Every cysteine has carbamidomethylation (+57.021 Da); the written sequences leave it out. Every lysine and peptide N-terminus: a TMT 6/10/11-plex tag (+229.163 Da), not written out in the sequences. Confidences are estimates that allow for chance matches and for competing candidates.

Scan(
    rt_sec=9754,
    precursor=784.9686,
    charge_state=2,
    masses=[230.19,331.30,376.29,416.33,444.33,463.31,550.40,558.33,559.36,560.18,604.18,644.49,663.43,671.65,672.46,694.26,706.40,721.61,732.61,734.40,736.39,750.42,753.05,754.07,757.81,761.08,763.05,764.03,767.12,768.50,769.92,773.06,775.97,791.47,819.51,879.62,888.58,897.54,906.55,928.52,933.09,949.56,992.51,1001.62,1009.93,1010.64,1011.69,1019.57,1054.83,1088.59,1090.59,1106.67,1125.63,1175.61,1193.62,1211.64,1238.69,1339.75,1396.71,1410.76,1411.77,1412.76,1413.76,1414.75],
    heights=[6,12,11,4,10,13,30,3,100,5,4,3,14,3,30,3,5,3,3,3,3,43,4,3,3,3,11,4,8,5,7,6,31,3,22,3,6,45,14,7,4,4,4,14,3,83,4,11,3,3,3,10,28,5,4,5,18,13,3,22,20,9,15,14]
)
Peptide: TIDIFSLSSK
Certainty: 99%
Next best: none
PTMs: only the fixed ones; Theoretical neutral mass: 1567.9227 Da; Bond coverage: 9 of 9; Species: Homo sapiens; Order taken from the database: none
Peak identities: 559.36 is b3; 1010.64 is y7; 897.54 is y6; 750.42 is y5; 775.97 is p-H2O^2+; 672.46 is b4; 550.40 is y3; 1125.63 is y8; 819.51 is b5; 1238.69 is y9; 663.43 is y4; 906.55 is b6; 1001.62 is b7-H2O; 463.31 is y2; 331.30 is b1; 1019.57 is b7; 376.29 is y1; 1106.67 is b8; 444.33 is b2; 888.58 is b6-H2O; 1175.61 is b9-H2O; 560.18 is b3 13C; 1193.62 is b9; 416.33 is a2; 1011.69 is y7 13C; 732.61 is y5-H2O; 879.62 is y6-H2O; 644.49 is a4; 791.47 is a5; 1088.59 is b8-H2O

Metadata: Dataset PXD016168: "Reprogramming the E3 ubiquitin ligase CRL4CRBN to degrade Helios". The sample was prepared from Homo sapiens. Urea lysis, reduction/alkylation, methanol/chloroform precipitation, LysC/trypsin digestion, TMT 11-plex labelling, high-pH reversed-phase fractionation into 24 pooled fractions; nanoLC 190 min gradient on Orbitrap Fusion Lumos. Sample conditions: run type: fraction series; strain: Jurkat; material: cells; health: T-cell acute lymphoblastic leukemia cell line; time: 4 hours; tmt channels: vehicle (DMSO) x3, ALV1 1 µM, ALV2 1 µM; fraction: 3. Protease used: trypsin. Spectra were recorded on Orbitrap Fusion Lumos using CID fragmentation. Fragment tolerance: 0.5 m/z.